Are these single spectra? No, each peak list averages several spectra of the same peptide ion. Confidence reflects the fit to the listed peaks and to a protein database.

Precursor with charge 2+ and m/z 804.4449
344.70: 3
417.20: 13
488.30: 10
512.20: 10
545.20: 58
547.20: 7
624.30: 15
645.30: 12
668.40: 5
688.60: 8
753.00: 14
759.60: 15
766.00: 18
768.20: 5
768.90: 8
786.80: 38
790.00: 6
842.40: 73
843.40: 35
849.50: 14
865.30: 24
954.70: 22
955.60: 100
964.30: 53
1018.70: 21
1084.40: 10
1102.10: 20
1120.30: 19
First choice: MTEYKLVVVGAGGVGK (confident, 99%)
Modifications: none
Calculated monoisotopic mass: 1606.8753 Da
Residues the ladder does not order: M1-T2, Y4-K5, G12-K16
Peak labels: y5 at 417.20, y6 at 488.30, y7 at 545.20, y13^2 at 624.30, y14^2 at 688.60, b6 at 766.00, y10 at 842.40, y10 iso1 at 843.40, b7 at 865.30, y11 at 955.60, b8 at 964.30, b10 at 1120.30

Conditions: The sample comes from Homo sapiens. Fragmentation: CID. Fragment tolerance: 0.5 m/z.